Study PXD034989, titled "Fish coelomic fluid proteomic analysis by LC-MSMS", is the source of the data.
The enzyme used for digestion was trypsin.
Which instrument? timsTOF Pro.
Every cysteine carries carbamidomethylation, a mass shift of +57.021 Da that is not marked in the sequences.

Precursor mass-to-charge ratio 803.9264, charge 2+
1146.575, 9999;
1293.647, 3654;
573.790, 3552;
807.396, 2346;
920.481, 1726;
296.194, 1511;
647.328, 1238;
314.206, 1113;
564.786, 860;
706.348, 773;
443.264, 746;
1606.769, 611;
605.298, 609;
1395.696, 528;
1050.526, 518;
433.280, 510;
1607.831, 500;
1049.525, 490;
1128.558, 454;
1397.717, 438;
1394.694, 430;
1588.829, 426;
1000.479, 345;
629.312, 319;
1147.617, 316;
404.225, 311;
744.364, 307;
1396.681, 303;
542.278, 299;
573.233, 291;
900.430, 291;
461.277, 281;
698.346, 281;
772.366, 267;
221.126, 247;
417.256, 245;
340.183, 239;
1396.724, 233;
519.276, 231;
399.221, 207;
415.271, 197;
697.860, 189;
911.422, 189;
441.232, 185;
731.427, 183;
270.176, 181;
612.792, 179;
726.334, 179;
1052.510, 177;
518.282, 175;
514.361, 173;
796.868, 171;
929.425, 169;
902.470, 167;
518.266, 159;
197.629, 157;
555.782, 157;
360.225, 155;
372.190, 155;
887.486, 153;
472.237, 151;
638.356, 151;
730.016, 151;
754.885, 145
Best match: VITFPELTTSNWAK
Match probability: 99%
Mods: none
Formula: C75H115N17O22
Error: -1.3 ppm
Share of listed intensity explained: 79%
Bonds covered: 10 of 13
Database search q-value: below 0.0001
Neutral mass: 1605.838 Da
Order taken from the database: V1-I2, W12-K14
Peaks accounted for:
b3-H2O	296.19
b3	314.21
internal PEL	340.18
y3	404.23
a4	433.28
internal PELT	441.23
b4-H2O	443.26
b4	461.28
y4	518.27
internal PELTT	542.28
y10-H2O^2	564.79
y10^2	573.79
y5	605.30
internal PELTTS	629.31
y11^2	647.33
y12^2	697.86
y6	706.35
y7	807.40
y8-H2O	902.47
y8	920.48
y9	1049.53
y9+i	1050.53
y10-H2O	1128.56
y10	1146.58
y11	1293.65
y12	1394.69
y12+i	1395.70